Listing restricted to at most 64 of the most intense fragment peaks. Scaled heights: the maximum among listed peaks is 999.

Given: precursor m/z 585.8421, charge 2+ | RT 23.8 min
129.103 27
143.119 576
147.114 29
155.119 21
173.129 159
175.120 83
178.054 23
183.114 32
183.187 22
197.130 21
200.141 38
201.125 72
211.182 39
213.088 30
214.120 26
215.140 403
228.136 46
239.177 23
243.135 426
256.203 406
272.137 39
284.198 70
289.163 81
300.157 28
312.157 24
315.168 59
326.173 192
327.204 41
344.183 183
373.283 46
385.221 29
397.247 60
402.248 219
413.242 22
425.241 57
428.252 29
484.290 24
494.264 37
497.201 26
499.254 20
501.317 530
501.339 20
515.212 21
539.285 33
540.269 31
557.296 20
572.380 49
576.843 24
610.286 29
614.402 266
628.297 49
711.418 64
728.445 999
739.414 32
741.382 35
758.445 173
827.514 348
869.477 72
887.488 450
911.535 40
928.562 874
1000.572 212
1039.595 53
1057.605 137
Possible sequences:
1. (+57.02)-ILEGEAQLLK: more likely than not
Measured neutral mass: 1169.670 Da
Annotated peaks: y1 at 147.114; y3 at 373.283; y4 at 501.339; y5 at 572.380; y7 at 758.445; y8 at 887.488; y9 at 1000.572; b2 at 284.198; b3 at 413.242; y1-H2O at 129.103; y8-H2O at 869.477; a1 at 143.119; a2 at 256.203; precursor-H2O++ at 576.843; LEG internal at 300.157

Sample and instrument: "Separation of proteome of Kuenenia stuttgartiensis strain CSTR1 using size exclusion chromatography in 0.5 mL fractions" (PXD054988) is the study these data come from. The material is from Candidatus Kuenenia stuttgartensis. Recorded for this sample: run type: fraction series; strain: CSTR1; material: cell extract; extract: size exclusion fraction F18 (0.5 mL); fraction: F18. Digested with trypsin. Mass spectrometer: Orbitrap Fusion. Fragmentation method: HCD.